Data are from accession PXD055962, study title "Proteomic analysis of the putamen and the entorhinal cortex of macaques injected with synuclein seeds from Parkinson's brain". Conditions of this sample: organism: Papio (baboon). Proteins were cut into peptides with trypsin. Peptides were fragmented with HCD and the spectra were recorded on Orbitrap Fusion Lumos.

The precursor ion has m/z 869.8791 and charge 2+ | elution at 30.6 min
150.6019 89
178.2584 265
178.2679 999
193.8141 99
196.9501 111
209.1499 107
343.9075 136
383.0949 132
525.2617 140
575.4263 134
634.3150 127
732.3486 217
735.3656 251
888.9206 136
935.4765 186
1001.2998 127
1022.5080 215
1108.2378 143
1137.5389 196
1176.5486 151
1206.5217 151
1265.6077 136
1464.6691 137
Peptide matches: {"DC[Carbamidomethyl]PTQDSSITTQTER": "confident"}
PTMs: carbamidomethylation on C2 | Chemical formula: C67H111N21O31S | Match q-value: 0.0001 | Protein match: Ankyrin 2 (ANK2, A0A2I3MZ30) | Residues: 2897-2911 | Measured neutral mass: 1737.744 Da
Assignments: 735.37: y6 | 732.35: y13++ | 1022.51: y9 | 1137.54: y10 | 935.48: y8 | 1265.61: y11 | 634.32: y5